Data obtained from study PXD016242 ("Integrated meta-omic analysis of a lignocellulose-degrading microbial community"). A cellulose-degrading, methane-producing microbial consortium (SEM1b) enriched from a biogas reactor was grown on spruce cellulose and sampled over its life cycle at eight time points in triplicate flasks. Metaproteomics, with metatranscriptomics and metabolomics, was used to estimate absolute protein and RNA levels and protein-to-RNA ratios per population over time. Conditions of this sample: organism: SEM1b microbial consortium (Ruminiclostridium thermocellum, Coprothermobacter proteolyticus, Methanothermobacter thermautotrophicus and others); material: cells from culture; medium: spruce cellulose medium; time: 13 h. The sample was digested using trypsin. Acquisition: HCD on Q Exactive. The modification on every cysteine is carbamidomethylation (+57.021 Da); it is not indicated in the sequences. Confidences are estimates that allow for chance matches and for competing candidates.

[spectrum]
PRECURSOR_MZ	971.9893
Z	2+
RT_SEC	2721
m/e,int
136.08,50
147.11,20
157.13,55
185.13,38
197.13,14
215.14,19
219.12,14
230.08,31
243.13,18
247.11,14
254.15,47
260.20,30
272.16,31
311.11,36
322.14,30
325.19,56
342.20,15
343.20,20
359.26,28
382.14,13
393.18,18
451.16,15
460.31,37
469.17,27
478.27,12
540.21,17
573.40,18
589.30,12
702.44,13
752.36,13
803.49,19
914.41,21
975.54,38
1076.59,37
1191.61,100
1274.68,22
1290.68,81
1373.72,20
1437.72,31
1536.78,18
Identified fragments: 147.11 y1 +K; 260.20 y2 +L; 359.26 y3 +V; 460.31 y4 +T; 573.40 y5 +L; 702.44 y6 +E; 803.49 y7 +T; 975.54 y9 +GD; 1076.59 y10 +T; 1191.61 y11 +D; 1290.68 y12 +V; 1437.72 y13 +M[+15.9949]; 185.13 b2 +AI; 272.16 b3 +S; 343.20 b4 +A; 752.36 b7 +YM[+15.9949]V; 1373.72 y13-CH4SO; 1536.78 y14-CH4SO; 254.15 b3-H2O; 325.19 b4-H2O; 589.30 b6-CH4SO; 157.13 a2; 197.13 internal LT-H2O; 215.14 internal LT; 219.12 internal M[+15.9949]V-CO; 243.13 internal EL; 247.11 internal M[+15.9949]V; 311.11 internal YM[+15.9949]; 322.14 internal SAY; 382.14 internal AYM[+15.9949]; 469.17 internal SAYM[+15.9949]; 136.08 imm(Y)
Candidate peptides:
1. AISAYM[+15.9949]VDTGDTELTVLK, 99%
PTMs: oxidation on M6; Calculated monoisotopic mass: 1941.9605 Da; Precursor mass error: +1.8 ppm; Share of listed intensity explained: 87%; Backbone bonds with an ion: 15 of 17; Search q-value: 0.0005; Protein's organism: Acetivibrio thermocellus; Neutral mass: 1941.964 Da; Residues the ladder does not order: A1-I2, G10-D11